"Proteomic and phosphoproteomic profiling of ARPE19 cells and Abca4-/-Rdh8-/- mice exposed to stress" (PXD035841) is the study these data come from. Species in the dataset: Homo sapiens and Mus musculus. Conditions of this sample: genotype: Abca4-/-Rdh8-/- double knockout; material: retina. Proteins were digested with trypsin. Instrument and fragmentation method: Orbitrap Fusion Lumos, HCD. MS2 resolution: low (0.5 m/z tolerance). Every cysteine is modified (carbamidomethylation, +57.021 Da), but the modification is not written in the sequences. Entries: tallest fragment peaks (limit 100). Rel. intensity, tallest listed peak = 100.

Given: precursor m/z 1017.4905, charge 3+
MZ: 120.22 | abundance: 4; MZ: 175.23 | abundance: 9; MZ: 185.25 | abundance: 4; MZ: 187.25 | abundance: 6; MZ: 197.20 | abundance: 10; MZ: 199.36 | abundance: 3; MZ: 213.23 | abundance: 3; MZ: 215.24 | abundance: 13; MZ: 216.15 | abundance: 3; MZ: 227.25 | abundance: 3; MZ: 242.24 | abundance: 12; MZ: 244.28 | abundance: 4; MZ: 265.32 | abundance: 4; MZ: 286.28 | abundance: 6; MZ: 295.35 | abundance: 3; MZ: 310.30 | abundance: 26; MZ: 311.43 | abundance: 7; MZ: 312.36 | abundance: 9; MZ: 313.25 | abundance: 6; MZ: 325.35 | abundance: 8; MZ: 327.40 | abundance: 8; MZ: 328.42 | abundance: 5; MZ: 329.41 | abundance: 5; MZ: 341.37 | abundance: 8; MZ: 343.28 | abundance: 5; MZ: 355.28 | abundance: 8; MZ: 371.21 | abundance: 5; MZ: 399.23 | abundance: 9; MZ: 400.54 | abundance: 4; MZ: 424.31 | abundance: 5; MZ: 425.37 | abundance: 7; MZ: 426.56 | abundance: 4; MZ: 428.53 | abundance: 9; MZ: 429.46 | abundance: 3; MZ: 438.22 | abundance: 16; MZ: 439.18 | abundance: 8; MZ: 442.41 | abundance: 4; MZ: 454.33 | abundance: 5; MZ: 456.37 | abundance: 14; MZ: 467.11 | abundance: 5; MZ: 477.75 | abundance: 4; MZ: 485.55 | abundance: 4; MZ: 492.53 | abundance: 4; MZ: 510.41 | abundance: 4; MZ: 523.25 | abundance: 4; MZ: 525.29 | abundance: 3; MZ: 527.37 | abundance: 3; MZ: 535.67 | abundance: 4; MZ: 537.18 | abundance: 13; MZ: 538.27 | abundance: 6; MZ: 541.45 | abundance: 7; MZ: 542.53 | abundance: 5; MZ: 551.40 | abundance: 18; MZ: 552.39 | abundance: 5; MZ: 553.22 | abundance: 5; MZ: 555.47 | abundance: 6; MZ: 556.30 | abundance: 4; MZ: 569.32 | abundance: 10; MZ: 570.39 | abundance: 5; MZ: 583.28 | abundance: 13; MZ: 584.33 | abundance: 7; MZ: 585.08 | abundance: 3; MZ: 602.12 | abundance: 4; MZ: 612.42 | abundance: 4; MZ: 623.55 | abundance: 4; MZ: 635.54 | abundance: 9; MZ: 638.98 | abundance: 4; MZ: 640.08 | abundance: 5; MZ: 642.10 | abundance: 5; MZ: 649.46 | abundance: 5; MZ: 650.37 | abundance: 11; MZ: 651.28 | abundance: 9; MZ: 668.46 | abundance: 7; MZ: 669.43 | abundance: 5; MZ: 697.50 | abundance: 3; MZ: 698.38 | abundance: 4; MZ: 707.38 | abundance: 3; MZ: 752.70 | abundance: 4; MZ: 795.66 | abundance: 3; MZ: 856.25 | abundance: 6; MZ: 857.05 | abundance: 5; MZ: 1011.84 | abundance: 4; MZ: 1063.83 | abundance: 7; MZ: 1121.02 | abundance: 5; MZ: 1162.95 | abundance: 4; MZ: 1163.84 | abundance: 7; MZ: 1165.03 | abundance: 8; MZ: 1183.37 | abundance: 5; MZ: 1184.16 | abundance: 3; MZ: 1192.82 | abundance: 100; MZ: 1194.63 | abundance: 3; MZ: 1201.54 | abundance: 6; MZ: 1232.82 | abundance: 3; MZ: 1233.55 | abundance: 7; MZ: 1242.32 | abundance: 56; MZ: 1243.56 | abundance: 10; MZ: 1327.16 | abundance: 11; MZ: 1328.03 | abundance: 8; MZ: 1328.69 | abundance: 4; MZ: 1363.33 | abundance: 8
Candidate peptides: {"LTIAGLVGSIDNDFCGTDMTIGTDSALHR": "99%"}
Calculated mass: 3049.4485 Da
Matched intensity: 26%
Cleavages seen: 12 of 28
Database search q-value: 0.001
Protein match: ATP-dependent 6-phosphofructokinase, liver type (Pfkl, P12382)
Protein positions: 156-184
Organism: Mus musculus
Observed mass: 3049.450 Da
Identified fragments:
F immonium: 120.22
y1: 175.23
a2: 187.25
b2-H2O: 197.20
b2: 215.24
b3-H2O: 310.30
y2: 312.36
b4: 399.23
y3: 425.37
b5-H2O: 438.22
b5: 456.37
b6-H2O: 551.40
b6-H2O 13C: 552.39
b6: 569.32
b6 13C: 570.39
y5: 583.28
b13++: 635.54
b7: 668.46
y6: 698.38
y11: 1201.54